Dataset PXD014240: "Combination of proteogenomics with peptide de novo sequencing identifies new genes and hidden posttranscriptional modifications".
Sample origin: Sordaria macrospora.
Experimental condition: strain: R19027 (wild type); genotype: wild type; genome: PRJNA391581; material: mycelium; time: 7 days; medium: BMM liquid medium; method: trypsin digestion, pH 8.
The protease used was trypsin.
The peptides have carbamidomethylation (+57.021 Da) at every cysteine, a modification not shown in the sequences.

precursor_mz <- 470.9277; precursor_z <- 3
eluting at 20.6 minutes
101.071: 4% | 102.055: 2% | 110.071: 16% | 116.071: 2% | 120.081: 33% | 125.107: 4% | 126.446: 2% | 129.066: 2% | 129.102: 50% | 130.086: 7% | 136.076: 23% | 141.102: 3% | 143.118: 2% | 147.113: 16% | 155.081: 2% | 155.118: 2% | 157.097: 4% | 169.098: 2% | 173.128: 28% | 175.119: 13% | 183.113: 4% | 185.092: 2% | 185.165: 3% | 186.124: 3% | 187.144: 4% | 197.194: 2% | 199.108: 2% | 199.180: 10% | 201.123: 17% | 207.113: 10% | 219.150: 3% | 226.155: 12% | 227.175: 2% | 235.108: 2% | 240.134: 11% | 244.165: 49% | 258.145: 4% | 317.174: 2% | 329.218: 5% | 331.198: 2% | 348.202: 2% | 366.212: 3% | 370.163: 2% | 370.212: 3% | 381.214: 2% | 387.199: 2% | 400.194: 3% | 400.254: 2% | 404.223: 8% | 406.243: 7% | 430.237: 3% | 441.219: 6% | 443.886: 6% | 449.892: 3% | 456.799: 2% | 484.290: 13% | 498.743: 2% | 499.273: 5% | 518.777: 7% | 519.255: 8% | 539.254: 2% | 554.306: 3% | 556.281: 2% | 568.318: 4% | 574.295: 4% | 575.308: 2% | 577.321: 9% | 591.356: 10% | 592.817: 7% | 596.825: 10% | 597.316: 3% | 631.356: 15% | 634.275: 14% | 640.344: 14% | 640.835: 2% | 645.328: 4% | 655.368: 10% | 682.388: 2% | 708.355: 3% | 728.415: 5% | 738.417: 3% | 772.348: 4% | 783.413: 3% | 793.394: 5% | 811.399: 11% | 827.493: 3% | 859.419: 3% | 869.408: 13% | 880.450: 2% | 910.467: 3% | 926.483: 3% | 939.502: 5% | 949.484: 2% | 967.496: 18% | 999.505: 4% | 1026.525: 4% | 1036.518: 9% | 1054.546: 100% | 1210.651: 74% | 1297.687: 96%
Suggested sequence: LSGVGADRPGLGSPK
Probability: 99%
Modified residues: none | Molecular formula: C60H103N19O20 | Precursor mass error: -1.0 ppm | Explained intensity: 49% | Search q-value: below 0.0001
Peak annotations: {"GA-CO internal": 101.071, "GA internal": 129.066, "y1-H2O": 129.102, "y1-NH3": 130.086, "y1": 147.113, "PG internal": 155.081, "y3-H2O++": 157.097, "a2": 173.128, "b2-H2O": 183.113, "SP internal": 185.092, "b2": 201.123, "y2-H2O": 226.155, "b3-H2O": 240.134, "y2": 244.165, "b3": 258.145, "y3": 331.198, "y4-H2O": 370.212, "GADR internal": 400.194, "y13+++": 404.223, "y8++": 406.243, "y10++": 499.273, "y11-H2O++": 518.777, "y12-H2O++": 568.318, "b13-H2O++": 575.308, "y12++": 577.321, "y13-H2O++": 596.825, "y13-NH3++": 597.316, "y14-H2O++": 640.344, "y14-NH3++": 640.835, "b10": 910.467, "y13": 1210.651, "y14": 1297.687}